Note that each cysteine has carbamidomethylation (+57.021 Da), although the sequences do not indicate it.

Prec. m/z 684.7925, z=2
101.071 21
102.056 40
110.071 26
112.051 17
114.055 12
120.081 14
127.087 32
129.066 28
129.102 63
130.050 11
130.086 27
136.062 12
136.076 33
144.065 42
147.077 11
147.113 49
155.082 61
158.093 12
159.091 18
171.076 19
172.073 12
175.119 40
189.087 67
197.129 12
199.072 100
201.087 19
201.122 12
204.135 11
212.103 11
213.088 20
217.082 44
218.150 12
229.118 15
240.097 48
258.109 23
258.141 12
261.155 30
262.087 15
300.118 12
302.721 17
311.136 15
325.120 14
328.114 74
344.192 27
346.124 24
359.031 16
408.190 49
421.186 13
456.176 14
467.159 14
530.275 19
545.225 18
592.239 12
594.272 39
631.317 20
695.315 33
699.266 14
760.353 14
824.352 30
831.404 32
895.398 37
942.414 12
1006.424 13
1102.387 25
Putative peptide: DTEQAETWM(+15.99)NK (near certain, 99%)
Measured neutral mass: 1367.570 Da; Order not fixed by the main ion series: D1-T2
Labelled peaks: y1 at 147.11 | y2 at 261.16 | y3 at 408.19 | y4 at 594.27 | y5 at 695.32 | y6 at 824.35 | y7 at 895.40 | b2 at 217.08 | b3 at 346.12 | b5 at 545.23 | y1-H2O at 129.10 | y1-NH3 at 130.09 | y3-CH4SO at 344.19 | y4-CH4SO at 530.28 | y5-CH4SO at 631.32 | y7-CH4SO at 831.40 | y8-NH3 at 1006.42 | b2-H2O at 199.07 | b3-H2O at 328.11 | b4-H2O at 456.18 | a2 at 189.09 | AE internal at 201.09 | EQ-H2O internal at 240.10 | EQ internal at 258.11 | M(+15.99)N internal at 262.09 | imm(Q) at 101.07 | imm(E) at 102.06 | imm(W) at 159.09

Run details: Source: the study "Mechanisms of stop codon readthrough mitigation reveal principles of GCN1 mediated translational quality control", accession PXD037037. The study's record names Caenorhabditis elegans and Homo sapiens. The digesting enzyme was trypsin. Fragmentation: HCD; instrument: Q Exactive HF.